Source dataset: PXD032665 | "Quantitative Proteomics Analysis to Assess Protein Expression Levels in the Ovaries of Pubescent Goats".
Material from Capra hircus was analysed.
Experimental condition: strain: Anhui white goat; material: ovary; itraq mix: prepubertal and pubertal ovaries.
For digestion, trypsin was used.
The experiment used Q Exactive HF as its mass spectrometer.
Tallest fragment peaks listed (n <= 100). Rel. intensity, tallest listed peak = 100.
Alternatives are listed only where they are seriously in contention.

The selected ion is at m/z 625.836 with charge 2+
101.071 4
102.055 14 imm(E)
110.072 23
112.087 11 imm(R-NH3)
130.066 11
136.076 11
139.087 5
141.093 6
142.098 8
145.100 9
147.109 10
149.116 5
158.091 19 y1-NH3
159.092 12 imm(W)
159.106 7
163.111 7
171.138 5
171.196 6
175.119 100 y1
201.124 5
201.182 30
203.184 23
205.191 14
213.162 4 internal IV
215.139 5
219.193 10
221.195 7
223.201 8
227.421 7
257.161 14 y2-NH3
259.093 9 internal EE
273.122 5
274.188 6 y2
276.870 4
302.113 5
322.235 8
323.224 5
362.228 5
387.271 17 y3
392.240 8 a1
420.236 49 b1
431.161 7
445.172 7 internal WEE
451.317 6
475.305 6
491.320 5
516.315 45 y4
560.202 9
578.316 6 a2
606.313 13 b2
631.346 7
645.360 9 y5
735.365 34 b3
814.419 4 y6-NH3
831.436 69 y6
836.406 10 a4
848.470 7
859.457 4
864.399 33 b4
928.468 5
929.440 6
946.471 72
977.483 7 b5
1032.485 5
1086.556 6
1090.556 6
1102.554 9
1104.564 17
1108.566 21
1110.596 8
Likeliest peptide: (+304.21)-DWEEIVR [very strong]
Chemical formula: C49[13C]7H87N14[15N]O17 | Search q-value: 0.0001 | Organism: Capra hircus | Order taken from the database: none